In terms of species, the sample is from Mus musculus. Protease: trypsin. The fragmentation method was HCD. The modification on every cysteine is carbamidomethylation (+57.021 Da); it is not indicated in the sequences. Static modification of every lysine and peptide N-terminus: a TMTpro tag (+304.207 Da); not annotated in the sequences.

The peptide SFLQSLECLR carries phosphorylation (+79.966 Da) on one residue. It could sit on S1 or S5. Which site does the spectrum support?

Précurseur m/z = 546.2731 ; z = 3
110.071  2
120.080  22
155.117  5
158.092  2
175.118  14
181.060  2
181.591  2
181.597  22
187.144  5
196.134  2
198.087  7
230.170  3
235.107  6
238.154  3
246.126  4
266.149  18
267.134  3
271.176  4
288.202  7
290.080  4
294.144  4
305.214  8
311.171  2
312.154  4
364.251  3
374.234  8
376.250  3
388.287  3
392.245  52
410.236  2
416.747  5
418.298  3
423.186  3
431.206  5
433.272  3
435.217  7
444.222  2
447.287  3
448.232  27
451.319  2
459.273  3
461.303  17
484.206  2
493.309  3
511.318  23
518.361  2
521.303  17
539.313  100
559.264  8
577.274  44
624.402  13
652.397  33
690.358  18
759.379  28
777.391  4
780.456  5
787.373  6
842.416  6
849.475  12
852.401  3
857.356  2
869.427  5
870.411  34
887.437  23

So it is S5: SFLQS(ph)LECLR. What is seen for b1 at 392.245, b2 at 539.313 and b3 at 652.397 fits S5 and does not fit S1.

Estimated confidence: confident
Peaks accounted for: {"b2": 539.313, "b1": 392.245, "y4": 577.274, "b3": 652.397, "y6-H3PO4": 759.379, "y3": 448.232, "a2": 511.318, "y7-H3PO4": 887.437, "immonium F": 120.080, "y5": 690.358, "b2-H2O": 521.303, "y1": 175.118, "a3": 624.402, "b5-H3PO4": 849.475, "whole tag": 305.214, "y4-H2O": 559.264, "y2": 288.202, "y3-NH3": 431.206, "b4": 780.456, "y2-NH3": 271.176, "internal EC": 290.080, "a1": 364.251, "y7-H3PO4++": 444.222, "y7-H2O++": 484.206, "y1-NH3": 158.092, "y6": 857.356}